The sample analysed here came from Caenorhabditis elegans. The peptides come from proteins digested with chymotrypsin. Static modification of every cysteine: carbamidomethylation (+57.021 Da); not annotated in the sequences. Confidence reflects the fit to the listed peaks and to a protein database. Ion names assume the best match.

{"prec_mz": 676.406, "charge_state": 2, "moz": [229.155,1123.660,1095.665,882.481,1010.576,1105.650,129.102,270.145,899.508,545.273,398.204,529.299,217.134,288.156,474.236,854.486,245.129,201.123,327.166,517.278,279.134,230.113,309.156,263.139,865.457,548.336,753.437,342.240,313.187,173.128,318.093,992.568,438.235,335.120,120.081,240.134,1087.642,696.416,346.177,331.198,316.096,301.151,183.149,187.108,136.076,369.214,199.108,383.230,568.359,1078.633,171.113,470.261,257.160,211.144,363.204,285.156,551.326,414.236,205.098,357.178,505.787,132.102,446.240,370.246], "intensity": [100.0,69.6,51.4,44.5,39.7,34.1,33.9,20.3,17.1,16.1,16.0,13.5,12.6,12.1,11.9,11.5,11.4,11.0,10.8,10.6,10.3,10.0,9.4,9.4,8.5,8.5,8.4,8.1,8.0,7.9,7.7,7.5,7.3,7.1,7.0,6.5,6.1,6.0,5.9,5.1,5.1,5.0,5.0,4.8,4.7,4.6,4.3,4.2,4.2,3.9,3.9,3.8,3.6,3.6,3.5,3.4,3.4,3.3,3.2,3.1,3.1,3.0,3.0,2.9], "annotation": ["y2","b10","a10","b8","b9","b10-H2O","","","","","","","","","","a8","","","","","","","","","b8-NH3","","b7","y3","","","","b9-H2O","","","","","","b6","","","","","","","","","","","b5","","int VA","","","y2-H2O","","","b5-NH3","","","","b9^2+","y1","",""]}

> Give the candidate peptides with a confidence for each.
QLRVAQGEKLPL
Chance of being right: 99%

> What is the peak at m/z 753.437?
Ion b7 is the peak at m/z 753.437: the first 7 residues (QLRVAQG), charge 1+.

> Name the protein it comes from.
Methylcrotonoyl-CoA carboxylase subunit alpha, mitochondrial (mccc-1, O45430), residues 329 to 340.

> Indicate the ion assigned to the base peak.
m/z 229.155 is assigned as y2, that is, the last 2 residues (PL), charge 1+.